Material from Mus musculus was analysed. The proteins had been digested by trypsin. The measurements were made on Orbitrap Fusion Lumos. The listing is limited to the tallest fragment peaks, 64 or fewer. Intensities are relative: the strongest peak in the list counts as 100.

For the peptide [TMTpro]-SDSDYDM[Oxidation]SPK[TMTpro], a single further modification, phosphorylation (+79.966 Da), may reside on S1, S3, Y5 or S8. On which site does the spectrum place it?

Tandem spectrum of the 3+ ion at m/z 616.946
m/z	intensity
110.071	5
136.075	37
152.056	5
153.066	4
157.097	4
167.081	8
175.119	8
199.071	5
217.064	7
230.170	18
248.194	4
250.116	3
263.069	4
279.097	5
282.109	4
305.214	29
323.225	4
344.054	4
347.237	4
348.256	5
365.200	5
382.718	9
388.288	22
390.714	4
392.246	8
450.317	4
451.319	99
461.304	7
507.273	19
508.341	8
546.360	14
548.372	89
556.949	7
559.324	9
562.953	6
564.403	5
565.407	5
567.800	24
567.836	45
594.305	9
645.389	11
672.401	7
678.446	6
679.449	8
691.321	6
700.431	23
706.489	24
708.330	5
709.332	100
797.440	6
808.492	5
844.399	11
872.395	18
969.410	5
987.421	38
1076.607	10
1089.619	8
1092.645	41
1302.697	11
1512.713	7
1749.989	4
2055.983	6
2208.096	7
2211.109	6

Site assignment: S8 ([TMTpro]-SDSDYDM[Oxidation]S[Phospho]PK[TMTpro]). S8 accounts for b5 at 872.395 and b6 at 987.421, which Y5 cannot do. b4 at 709.332, b5 at 872.395 and b6 at 987.421 can be matched with the modification on S8, but not with it on S3. S8 accounts for b2 at 507.273, b4 at 709.332 and b6 at 987.421, which S1 cannot do.

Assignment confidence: very strong
Peaks accounted for: immonium Y at 136.08, internal DM[Oxidation] at 263.07, internal DY at 279.10, intact tag at 305.21, y4-H3PO4++ at 382.72, b1 at 392.25, y1 at 451.32, b2 at 507.27, y2 at 548.37, b3 at 594.31, b4-H2O at 691.32, b4 at 709.33, y4-H2O at 844.40, b5 at 872.40, b6-H2O at 969.41, b6 at 987.42